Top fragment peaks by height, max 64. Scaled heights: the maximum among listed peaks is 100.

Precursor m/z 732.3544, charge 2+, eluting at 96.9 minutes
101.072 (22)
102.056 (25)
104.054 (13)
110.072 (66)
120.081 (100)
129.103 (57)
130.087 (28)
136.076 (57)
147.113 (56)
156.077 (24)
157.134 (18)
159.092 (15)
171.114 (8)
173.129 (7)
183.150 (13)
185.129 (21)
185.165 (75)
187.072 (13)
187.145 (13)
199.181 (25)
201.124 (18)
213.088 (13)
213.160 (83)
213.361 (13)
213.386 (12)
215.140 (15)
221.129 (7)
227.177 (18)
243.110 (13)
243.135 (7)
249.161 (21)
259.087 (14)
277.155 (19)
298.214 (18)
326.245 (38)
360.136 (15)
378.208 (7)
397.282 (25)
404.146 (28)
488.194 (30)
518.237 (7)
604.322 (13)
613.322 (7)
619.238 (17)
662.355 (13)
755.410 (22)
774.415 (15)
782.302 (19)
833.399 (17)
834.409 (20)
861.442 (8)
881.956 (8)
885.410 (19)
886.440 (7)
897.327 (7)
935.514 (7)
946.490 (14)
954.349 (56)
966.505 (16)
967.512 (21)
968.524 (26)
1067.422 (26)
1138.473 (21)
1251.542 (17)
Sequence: VILALGDYMGATCH (confident)
Modifications: none
Elemental formula: C64H102N16O19S2
Calculated monoisotopic mass: 1462.6949 Da
Error: -0.4 ppm
Intensity explained: 48%
Cleavages seen: 11 of 13
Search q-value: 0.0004
Measured neutral mass: 1462.694 Da
Peaks accounted for: immonium M = 104.054, immonium H = 110.072, immonium Y = 136.076, y1 = 156.077, int(LA-CO) = 157.134, int(LG) = 171.114, int(LA) = 185.129, a2 = 185.165, int(IL-CO) = 199.181, b2 = 213.160, int(IL) = 227.177, y2 = 259.087, int(ILA) = 298.214, b3 = 326.245, y3 = 360.136, b4 = 397.282, y5 = 488.194, y6 = 619.238, y7 = 782.302, y8 = 897.327, y9 = 954.349, y10 = 1067.422, y11 = 1138.473, y12 = 1251.542

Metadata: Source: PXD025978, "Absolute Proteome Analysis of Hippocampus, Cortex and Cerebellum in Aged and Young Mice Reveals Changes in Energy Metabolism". Taxon: Mus musculus. Enzymatic digestion was performed using trypsin. The spectra come from Q Exactive HF, and fragmentation was by HCD.